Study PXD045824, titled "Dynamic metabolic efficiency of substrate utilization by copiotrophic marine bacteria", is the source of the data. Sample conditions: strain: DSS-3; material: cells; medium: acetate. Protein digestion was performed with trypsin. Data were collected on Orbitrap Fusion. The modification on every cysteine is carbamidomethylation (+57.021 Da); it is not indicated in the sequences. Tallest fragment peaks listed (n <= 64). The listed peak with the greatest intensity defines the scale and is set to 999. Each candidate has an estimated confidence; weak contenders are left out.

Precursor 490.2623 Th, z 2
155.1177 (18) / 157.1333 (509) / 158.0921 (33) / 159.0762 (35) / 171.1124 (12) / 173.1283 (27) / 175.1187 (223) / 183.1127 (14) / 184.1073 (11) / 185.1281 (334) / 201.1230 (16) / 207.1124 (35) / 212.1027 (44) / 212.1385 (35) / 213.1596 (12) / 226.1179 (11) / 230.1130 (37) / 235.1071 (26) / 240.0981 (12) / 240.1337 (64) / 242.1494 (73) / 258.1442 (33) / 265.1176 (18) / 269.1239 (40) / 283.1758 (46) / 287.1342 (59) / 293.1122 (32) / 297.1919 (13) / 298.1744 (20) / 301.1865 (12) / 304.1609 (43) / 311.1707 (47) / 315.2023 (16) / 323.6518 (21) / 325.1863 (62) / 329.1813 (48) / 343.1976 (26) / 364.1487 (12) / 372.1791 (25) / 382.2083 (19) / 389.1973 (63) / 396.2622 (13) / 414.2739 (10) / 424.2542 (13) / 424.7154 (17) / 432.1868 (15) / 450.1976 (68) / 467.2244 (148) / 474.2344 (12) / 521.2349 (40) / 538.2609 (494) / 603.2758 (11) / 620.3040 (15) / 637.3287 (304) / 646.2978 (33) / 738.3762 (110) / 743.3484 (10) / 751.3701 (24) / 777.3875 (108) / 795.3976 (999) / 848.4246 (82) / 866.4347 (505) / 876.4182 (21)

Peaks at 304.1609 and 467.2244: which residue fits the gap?
Observed difference: 163.0635. Matching residue: tyrosine (Y). Residue mass: 163.0633.

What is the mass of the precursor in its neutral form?
First m/z − 1.00728, then × 2: 978.510 Da.

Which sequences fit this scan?
LAGTVAYER
Conf.: 99%
Runners-up: -

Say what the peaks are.
- y1, 175.12
- y2, 304.16
- y3, 467.22
- y4, 538.26
- y5, 637.33
- y6, 738.38
- y7, 795.40
- y8, 866.43
- b2, 185.13
- b3, 242.15
- b4, 343.20
- y1-NH3, 158.09
- y2-NH3, 287.13
- y3-NH3, 450.20
- y4-NH3, 521.23
- y5-NH3, 620.30
- y7-H2O, 777.39
- y7-H2O++, 389.20
- y8-H2O, 848.42
- y8-H2O++, 424.72
- b4-H2O, 325.19
- b5-H2O, 424.25
- a2, 157.13
- a4, 315.20
- internal GT, 159.08
- internal VA, 171.11
- internal TV-CO, 173.13
- internal TV-H2O, 183.11
- internal TV, 201.12
- internal AY-CO, 207.11
- internal AGT-H2O, 212.10
- internal AGT, 230.11
- internal AY, 235.11
- internal GTV-H2O, 240.13
- internal GTV, 258.14
- internal YE-CO, 265.12
- internal YE, 293.11
- internal AGTV, 329.18
- internal AYE, 364.15